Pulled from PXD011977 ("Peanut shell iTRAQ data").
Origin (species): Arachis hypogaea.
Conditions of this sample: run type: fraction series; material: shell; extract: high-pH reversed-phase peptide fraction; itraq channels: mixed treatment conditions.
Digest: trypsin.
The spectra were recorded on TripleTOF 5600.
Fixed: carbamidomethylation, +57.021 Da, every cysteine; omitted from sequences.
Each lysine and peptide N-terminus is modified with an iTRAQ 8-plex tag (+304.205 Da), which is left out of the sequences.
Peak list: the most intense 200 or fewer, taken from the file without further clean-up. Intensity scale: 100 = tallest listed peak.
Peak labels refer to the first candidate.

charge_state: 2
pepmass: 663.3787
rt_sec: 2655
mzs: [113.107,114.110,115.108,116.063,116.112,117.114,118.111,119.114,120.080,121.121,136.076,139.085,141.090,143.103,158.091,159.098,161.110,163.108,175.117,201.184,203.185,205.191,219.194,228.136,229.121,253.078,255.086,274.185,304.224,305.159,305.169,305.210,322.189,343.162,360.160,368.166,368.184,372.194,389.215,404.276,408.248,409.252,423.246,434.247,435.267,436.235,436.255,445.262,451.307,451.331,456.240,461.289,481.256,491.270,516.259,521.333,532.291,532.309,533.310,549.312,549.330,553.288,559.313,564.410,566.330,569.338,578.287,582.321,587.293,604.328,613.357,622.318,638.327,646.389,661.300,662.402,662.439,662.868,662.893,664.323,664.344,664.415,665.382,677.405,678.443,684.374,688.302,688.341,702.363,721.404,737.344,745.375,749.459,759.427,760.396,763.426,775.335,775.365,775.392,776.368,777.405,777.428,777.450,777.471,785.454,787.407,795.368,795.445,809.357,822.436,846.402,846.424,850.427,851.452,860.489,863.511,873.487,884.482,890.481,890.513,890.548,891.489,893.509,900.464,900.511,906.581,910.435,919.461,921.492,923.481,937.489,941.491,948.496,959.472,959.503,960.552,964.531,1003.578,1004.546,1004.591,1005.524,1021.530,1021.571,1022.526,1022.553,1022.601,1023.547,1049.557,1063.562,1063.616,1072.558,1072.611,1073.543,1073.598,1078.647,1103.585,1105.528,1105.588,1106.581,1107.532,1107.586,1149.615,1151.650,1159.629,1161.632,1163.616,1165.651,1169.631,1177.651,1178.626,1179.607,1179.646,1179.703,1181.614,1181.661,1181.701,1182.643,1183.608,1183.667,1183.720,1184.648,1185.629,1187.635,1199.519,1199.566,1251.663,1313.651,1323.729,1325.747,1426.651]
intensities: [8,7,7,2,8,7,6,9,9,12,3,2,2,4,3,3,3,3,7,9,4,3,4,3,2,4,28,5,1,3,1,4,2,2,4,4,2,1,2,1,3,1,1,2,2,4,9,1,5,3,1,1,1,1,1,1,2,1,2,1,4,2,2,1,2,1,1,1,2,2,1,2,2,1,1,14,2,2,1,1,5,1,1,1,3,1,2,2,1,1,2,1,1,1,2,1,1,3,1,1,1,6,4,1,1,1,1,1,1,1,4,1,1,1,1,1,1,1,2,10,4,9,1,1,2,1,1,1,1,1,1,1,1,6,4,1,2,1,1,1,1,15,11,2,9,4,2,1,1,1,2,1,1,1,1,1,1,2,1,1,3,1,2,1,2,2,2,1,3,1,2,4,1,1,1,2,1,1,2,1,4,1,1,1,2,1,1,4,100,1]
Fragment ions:
  113.107 reporter
  114.110 reporter
  115.108 reporter
  116.112 reporter
  117.114 reporter
  118.111 reporter
  119.114 reporter
  121.121 reporter
  158.091 y1-NH3
  175.117 y1
  305.159 y2-NH3
  322.189 y2
  389.215 y6++
  435.267 y3
  436.255 b1
  521.333 a2
  532.291 y4-NH3
  549.312 y4
  549.330 b2
  749.459 a4
  759.427 b4-H2O
  760.396 y6-NH3
  777.428 y6
  777.450 b4
  873.487 b5-H2O
  890.513 y7
  891.489 b5
  1004.591 b6
  1151.650 b7
Peptide matches:
1. MLDINLFR - 99%
Chemical formula: C53[13C]7H100N15[15N]O15S | Error: -3.9 ppm | Matched intensity: 23% | Cleavages seen: 6 of 7 | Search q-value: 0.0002 | Residues the ladder does not order: D3-I4